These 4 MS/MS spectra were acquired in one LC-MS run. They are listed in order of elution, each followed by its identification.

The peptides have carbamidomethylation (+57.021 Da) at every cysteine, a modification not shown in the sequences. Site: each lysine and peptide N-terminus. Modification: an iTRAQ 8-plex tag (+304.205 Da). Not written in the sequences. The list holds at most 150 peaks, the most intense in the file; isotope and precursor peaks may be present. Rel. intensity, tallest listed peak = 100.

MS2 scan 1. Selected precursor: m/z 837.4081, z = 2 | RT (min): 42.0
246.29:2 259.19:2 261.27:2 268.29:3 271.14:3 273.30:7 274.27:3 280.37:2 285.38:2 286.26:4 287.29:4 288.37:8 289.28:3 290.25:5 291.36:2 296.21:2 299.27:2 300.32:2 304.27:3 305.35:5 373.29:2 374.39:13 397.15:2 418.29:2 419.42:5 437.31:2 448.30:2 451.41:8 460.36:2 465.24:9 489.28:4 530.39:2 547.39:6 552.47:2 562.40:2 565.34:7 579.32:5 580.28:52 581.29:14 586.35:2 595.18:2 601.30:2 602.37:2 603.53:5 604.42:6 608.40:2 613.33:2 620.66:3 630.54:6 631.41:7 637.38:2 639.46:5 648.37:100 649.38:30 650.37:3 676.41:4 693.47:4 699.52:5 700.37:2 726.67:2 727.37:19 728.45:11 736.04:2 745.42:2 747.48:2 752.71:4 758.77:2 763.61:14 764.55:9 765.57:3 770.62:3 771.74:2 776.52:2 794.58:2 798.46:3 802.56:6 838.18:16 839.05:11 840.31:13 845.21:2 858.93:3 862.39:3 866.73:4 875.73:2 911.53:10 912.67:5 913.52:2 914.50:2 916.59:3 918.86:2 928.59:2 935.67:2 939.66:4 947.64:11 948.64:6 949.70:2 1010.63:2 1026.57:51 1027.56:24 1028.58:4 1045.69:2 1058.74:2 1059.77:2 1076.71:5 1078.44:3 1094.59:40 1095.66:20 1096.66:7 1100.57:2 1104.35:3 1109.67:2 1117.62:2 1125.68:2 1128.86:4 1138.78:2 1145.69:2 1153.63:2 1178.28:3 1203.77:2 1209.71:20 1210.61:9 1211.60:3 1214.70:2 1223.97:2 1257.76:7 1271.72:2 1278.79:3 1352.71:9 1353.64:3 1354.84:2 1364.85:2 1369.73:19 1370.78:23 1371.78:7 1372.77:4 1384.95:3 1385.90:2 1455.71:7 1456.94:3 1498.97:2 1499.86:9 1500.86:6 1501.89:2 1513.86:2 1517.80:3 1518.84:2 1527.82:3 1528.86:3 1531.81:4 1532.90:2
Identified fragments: 290.25 [y2 +DR], 460.36 [y4 +GL], 547.39 [y5 +S], 648.37 [y6 +T], 947.64 [y9 +LAD], 1094.59 [y10 +F], 1209.71 [y11 +D], 465.24 [b1 +C], 580.28 [b2 +D], 727.37 [b3 +F], 840.31 [b4 +L], 911.53 [b5 +A], 1026.57 [b6 +D], 1214.70 [b8 +TS], 1271.72 [b9 +G], 1499.86 [b11 +LD], 530.39 [y5-17], 562.40 [b2-18], 1109.67 [b7-18], 437.31 [a1], 581.29 [b2 isotope], 649.38 [y6 isotope], 728.45 [b3 isotope], 912.67 [b5 isotope], 948.64 [y9 isotope], 1027.56 [b6 isotope], 1095.66 [y10 isotope], 1210.61 [y11 isotope], 1500.86 [b11 isotope]
Likeliest peptide: CDFLADTSGLDR (almost certain)
Modifications: only the fixed ones
Formula: C63[13C]7H112N19[15N]O25S
Cleavages seen: 11 of 11
Protein match: Zinc finger protein 280C (Zfp280c, A0A8I6B2J6)
Measured neutral mass: 1672.802 Da

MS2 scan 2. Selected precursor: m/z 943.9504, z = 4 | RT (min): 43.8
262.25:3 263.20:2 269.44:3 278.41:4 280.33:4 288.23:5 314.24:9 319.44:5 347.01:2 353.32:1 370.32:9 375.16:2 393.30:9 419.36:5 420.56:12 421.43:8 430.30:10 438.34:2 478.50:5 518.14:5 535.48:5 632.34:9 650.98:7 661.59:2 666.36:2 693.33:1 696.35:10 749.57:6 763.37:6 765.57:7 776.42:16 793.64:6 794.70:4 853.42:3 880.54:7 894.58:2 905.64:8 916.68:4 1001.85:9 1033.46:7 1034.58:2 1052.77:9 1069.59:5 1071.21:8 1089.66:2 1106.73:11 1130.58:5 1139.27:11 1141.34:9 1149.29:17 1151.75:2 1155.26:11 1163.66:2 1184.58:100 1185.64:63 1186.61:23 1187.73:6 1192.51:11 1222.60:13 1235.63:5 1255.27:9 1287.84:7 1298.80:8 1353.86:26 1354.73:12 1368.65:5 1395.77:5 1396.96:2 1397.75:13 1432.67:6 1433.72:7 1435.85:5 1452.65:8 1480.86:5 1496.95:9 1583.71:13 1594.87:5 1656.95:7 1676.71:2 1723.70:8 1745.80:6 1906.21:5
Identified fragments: 269.44 [y5(2+)], 765.57 [y7 +DL], 1139.27 [y21(2+)], 420.56 [b1 +D], 793.64 [b5], 1069.59 [b7 +EF], 1184.58 [b8 +D], 1395.77 [b10 +PN], 1496.95 [b11 +T], 1001.85 [b16(2+)], 905.64 [b6-17], 1052.77 [b7-17], 1106.73 [b18-18(2+)], 1185.64 [b8 isotope]
Likeliest peptide: DANSTEFDPNTPVPLVIDM[+15.9949]PEHNPGDLGGTM[+15.9949]R (highly likely)
Modifications: oxidation on M19 and oxidation on M31
Formula: C153[13C]7H250N43[15N]O57S2
Cleavages seen: 9 of 31
Protein match: CTP synthase 2 (Ctps2, Q5U2N0)
Measured neutral mass: 3771.772 Da

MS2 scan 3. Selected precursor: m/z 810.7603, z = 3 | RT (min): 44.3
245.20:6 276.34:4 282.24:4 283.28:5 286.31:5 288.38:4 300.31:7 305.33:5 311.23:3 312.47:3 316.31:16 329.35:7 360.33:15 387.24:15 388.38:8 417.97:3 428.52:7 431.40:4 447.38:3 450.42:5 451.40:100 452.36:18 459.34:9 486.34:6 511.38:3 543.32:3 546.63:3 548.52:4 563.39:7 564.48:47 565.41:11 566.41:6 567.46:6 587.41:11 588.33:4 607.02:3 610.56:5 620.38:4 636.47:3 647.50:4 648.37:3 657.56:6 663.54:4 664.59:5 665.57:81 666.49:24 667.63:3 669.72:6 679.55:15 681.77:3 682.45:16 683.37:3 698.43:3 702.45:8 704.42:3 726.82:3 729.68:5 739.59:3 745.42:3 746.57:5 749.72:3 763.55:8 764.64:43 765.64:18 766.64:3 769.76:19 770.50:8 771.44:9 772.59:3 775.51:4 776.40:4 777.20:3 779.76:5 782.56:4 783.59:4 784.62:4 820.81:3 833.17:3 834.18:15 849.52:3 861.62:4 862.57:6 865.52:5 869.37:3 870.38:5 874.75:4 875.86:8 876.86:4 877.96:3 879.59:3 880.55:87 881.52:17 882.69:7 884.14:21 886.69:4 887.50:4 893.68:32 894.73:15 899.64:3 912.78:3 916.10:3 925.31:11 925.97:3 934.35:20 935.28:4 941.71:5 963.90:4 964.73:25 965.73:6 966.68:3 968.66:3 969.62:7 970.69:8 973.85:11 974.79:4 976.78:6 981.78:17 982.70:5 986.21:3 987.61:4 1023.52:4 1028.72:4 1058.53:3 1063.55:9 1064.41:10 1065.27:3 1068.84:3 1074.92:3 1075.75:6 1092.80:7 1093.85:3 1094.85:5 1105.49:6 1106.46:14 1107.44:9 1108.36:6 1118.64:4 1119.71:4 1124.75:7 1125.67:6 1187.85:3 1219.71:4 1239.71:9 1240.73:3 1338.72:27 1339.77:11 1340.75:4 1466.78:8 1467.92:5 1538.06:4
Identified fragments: 451.40 [y1 +K], 564.48 [y2 +L], 665.57 [y3 +T], 764.64 [y4 +V], 893.68 [y5 +E], 964.73 [y6 +A], 1092.80 [y7 +Q], 682.45 [b3 +M[+15.9949]DD], 880.55 [b5 +PT], 1239.71 [b8 +PFD], 1338.72 [b9 +V], 1466.78 [b10 +Q], 769.76 [b11(2+) +A], 834.18 [b12(2+) +E], 934.35 [b14(2+) +VT], 647.50 [y3-18], 1075.75 [y7-17], 925.31 [b14-18(2+)], 981.78 [b15-18(2+) or y15-17(2+)], 565.41 [y2 isotope], 666.49 [y3 isotope], 683.37 [b3 isotope], 765.64 [y4 isotope], 881.52 [b5 isotope], 894.73 [y5 isotope], 965.73 [y6 isotope], 1093.85 [y7 isotope], 1240.73 [b8 isotope], 1339.77 [b9 isotope], 1467.92 [b10 isotope]
Likeliest peptide: M[+15.9949]DDPTPFDVQAEVTLK (almost certain)
Modifications: oxidation on M1
Formula: C93[13C]14H172N24[15N]2O35S
Cleavages seen: 10 of 15
Protein match: Carbonyl reductase [NADPH] 3 (Cbr3, B2GV72)
Measured neutral mass: 2429.259 Da

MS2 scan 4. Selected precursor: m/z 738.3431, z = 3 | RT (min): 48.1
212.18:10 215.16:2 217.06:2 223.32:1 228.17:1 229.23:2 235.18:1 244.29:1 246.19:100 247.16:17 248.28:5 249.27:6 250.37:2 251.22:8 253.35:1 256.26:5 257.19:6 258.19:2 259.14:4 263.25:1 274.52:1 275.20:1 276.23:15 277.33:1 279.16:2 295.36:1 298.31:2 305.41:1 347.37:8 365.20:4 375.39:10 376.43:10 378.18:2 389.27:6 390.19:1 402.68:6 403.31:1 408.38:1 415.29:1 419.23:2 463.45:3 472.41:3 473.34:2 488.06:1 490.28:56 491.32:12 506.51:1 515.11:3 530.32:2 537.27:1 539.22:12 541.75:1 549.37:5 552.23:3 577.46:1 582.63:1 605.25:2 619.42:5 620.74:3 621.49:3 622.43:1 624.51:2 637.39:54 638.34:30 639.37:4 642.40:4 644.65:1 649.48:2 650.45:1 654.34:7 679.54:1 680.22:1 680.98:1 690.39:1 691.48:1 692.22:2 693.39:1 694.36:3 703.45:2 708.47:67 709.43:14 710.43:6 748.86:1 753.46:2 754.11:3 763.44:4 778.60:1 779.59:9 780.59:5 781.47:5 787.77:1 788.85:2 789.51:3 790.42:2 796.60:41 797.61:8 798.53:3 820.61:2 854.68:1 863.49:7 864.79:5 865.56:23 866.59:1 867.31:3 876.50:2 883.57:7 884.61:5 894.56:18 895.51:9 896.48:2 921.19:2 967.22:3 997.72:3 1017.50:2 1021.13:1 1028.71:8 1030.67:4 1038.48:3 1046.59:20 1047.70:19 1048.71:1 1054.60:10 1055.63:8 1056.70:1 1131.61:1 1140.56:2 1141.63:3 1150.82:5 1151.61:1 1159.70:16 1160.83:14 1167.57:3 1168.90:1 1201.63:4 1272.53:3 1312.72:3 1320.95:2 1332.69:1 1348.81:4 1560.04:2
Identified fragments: 246.19 [y2 +AR], 375.39 [y3 +E], 490.28 [y4 +D], 637.39 [y5 +F], 708.47 [y6 +A], 779.59 [y7 +A], 894.56 [y8 +D], 1054.60 [y9 +C], 1167.57 [y10 +L], 376.43 [b1 +A], 654.34 [b3 +YD], 796.60 [b5 +AA], 883.57 [b6 +S], 1046.59 [b7 +Y], 1159.70 [b8 +L], 753.46 [b11(2+) +CDA], 472.41 [y4-18], 619.42 [y5-18], 876.50 [y8-18], 1312.72 [y11-18], 865.56 [b6-18], 1028.71 [b7-18], 491.32 [y4 isotope], 797.61 [b5 isotope], 866.59 [b6-18 isotope], 895.51 [y8 isotope], 1055.63 [y9 isotope], 1160.83 [b8 isotope]
Likeliest peptide: AYDAASYLCDAAFDEAR (almost certain)
Modifications: only the fixed ones
Formula: C89[13C]7H141N24[15N]O33S
Cleavages seen: 13 of 16
Protein match: Solute carrier family 25 member 3 (Tmpo, A0A8I6AFR4)
Measured neutral mass: 2212.007 Da

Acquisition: Material from Rattus rattus was analysed. Sample conditions: material: INS-1E insulinoma cells; strain: INS-1E. Digest: trypsin. Measured on LTQ Orbitrap Velos (CID). Fragment tolerance: 0.5 m/z.